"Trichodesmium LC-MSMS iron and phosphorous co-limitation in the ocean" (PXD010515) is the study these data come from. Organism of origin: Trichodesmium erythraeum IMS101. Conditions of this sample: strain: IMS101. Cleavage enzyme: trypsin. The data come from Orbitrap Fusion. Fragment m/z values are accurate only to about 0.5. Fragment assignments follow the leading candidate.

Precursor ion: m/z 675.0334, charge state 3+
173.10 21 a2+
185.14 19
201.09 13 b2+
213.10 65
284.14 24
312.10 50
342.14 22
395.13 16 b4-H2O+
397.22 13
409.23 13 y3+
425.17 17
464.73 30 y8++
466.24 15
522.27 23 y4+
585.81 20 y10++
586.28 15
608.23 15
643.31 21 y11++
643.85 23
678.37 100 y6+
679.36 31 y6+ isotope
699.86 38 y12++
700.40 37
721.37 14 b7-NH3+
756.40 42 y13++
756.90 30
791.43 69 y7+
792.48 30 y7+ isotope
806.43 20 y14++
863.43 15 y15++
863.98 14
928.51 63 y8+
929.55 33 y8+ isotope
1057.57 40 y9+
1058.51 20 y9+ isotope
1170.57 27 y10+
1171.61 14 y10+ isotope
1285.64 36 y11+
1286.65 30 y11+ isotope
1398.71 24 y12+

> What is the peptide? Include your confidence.
EAPDVIIDLEHLGVLFSR
ID confidence: 99%